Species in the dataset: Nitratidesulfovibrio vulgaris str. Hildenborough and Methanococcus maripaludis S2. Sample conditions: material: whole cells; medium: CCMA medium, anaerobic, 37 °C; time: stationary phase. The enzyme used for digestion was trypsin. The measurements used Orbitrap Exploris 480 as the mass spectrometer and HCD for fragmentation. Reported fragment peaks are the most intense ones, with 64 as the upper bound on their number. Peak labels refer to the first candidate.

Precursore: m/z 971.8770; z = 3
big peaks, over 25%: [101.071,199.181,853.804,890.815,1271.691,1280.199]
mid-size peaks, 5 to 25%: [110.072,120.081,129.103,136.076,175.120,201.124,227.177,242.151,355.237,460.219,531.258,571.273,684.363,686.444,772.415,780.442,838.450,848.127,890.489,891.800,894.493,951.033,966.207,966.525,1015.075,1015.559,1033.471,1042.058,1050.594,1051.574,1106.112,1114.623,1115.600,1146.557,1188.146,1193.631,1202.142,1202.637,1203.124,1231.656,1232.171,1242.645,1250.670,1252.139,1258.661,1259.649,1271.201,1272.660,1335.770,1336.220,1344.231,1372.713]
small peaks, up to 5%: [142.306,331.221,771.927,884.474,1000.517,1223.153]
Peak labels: y21 2+ 1280.199 | imm. Q 101.071 | y21-NH3 2+ 1271.691 | y21 3+ 853.804 | a2 199.181 | y1 175.120 | b2 227.177 | b3 355.237 | y12 2+ 780.442 | y21-H2O 2+ 1271.201 | y18 2+ 1114.623 | y17 2+ 1050.594 | imm. F 120.081 | y5 686.444 | internal-LQ 242.151 | y20 2+ 1231.656 | y22 2+ 1344.231 | y19 2+ 1188.146 | y14 2+ 894.493 | imm. Y 136.076 | y16 2+ 1015.075 | y15 2+ 951.033 | precursor-NH3 3+ 966.207 | internal-PSFQA 531.258 | internal-QPSF 460.219 | y17-NH3 2+ 1042.058 | y18-NH3 2+ 1106.112 | y12-NH3 2+ 771.927 | y20-NH3 2+ 1223.153 | y2 331.221
Peptide candidates:
1. LLQPSFQAQLLDTYLQRPDLLERR | almost certain
Formula: C131H213N37O38
Calculated mass: 2912.5872 Da
Organism: Nitratidesulfovibrio vulgaris
Measured neutral mass: 2912.609 Da
Residues the ladder does not order: L11-D12, T13-D19, L20-E22